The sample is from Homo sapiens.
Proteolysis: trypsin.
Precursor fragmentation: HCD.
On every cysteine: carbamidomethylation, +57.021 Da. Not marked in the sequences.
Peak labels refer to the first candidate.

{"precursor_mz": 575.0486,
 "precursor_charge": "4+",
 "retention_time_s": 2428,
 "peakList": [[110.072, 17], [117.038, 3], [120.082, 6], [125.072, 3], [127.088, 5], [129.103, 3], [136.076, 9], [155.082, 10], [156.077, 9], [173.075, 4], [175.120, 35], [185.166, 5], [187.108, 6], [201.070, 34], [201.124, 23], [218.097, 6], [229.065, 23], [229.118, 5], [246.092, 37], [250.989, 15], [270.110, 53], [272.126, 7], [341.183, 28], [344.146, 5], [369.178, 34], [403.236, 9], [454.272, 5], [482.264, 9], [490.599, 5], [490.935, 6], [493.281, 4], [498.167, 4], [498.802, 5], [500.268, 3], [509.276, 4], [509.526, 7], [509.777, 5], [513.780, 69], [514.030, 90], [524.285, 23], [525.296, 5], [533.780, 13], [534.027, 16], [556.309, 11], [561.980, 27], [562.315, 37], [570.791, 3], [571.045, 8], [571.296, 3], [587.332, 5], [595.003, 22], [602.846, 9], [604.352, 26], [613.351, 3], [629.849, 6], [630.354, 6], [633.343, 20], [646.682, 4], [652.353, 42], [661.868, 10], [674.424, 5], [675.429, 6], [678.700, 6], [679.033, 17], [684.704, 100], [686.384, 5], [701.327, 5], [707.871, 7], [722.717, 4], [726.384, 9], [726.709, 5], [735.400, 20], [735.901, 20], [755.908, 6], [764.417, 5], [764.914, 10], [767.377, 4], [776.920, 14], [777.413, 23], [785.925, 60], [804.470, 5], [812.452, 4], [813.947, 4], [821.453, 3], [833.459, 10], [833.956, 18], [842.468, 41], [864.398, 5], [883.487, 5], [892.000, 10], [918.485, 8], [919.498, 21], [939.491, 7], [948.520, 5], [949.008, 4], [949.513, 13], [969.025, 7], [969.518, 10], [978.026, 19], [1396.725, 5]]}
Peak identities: 175.120 y1 +R | 604.352 y9++ | 403.236 y9+++ | 661.868 y10++ +D | 735.400 y11++ +F | 490.599 y11+++ | 785.925 y12++ +T | 524.285 y12+++ | 842.468 y13++ +I | 561.980 y13+++ | 892.000 y14++ +V | 595.003 y14+++ | 949.513 y15++ +D | 633.343 y15+++ | 978.026 y16++ +G | 652.353 y16+++ | 684.704 y17+++ +P | 513.780 y17++++ | 722.717 y18+++ +N | 246.092 b2 +MN | 776.920 y12-H2O++ | 777.413 y12-NH3++ | 833.459 y13-H2O++ | 833.956 y13-NH3++ | 883.487 y14-NH3++ | 969.025 y16-H2O++ | 969.518 y16-NH3++ | 229.065 b2-NH3 | 498.167 b5-NH3 | 218.097 a2 | 570.791 precursor-NH3++++ | 127.088 int(PG-CO) | 155.082 int(PG) | 270.110 int(PGD) | 272.126 int(GDV) | 369.178 int(PGDV) | 482.264 int(PGDVI) | 110.072 imm H | 120.082 imm F | 490.935 y11+++ isotope | 514.030 y17++++ isotope | 562.315 y13+++ isotope | 571.045 precursor-NH3++++ isotope | 571.296 precursor-NH3++++ 2nd isotope | 735.901 y11++ isotope
Matches: {"MNPGDVITFDNWRLLHGRR": "99%"}
PTMs: none; Chemical formula: C101H157N33O27S; Calculated monoisotopic mass: 2296.1647 Da; Precursor mass error: +0.2 ppm; Matched intensity: 71%; Bond coverage: 11 of 18; Source protein: Gamma-butyrobetaine dioxygenase (BBOX1, O75936); Protein positions: 332-350; Protein's organism: Homo sapiens; Precursor neutral mass: 2296.165 Da; Order not shown by the fragments: N11-R18